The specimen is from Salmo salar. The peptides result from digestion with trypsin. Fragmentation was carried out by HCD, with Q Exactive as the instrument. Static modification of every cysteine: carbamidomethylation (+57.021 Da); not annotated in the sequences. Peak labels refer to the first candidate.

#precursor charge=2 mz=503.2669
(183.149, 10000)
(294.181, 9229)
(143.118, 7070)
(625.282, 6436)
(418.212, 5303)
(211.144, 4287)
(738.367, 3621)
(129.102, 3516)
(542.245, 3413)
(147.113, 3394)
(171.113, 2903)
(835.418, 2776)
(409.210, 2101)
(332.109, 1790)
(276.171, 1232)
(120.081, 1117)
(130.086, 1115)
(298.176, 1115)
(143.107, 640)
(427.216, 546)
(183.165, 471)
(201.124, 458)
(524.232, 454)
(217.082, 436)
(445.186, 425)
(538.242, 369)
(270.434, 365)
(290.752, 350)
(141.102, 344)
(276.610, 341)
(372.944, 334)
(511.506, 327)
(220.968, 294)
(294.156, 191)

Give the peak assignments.
120.081 imm F, 129.102 y1-18, 130.086 y1-17, 143.118 a2, 147.113 y1, 171.113 b2, 183.149 internal PL-28, 201.124 internal LS, 211.144 internal PL, 217.082 internal SE, 276.171 y2-18, 294.181 y2, 298.176 internal PLS, 332.109 internal SED, 409.210 y3, 418.212 y7^2+, 427.216 internal PLSE, 542.245 internal PLSED, 625.282 y5, 738.367 y6, 835.418 y7

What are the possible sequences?
1) VAPLSEDFK - 0.99

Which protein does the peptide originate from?
Apolipoprotein A-I (apoa1, P27007), residues 226 to 234 (not unique: other genes encoding it, 2).

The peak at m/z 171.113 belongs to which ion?
m/z 171.113: b2, the first 2 residues (VA), charge 1+.

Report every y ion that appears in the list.
y1, y2, y3, y5, y6 and y7.